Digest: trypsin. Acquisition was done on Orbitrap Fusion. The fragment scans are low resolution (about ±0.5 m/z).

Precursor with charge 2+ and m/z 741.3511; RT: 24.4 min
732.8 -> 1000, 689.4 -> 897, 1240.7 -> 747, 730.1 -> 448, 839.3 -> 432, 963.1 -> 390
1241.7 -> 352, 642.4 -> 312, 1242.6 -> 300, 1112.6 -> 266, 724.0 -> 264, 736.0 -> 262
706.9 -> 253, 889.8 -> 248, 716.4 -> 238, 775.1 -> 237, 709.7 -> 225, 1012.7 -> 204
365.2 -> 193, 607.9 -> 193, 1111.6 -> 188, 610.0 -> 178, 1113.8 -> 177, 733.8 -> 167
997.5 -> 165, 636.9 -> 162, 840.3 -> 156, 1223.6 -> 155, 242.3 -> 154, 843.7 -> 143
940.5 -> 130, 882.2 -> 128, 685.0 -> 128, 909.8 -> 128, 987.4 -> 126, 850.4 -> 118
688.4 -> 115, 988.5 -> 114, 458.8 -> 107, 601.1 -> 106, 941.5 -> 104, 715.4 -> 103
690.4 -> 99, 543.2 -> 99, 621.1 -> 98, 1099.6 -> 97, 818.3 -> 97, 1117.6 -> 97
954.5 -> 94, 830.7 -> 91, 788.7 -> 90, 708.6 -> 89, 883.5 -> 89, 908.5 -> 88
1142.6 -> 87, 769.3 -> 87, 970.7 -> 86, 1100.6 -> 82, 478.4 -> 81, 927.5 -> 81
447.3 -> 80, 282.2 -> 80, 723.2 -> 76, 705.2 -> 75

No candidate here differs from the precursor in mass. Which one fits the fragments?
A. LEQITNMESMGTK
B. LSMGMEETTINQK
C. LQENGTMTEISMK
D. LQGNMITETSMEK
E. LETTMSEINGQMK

It is C, LQENGTMTEISMK. b and y ions that find a matching peak: 3 for A, 1 for B, 12 for C, 6 for D and 2 for E.

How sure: high
Fragment ions: 242.3 [b2], 365.2 [y3], 478.4 [y4], 685.0 [y12++], 708.6 [y6], 839.3 [y7], 840.3 [y7 isotope], 940.5 [y8], 987.4 [b9-NH3], 997.5 [y9], 1099.6 [b10-H2O], 1100.6 [b10-H2O isotope], 1111.6 [y10], 1117.6 [b10], 1240.7 [y11], 1241.7 [y11 isotope]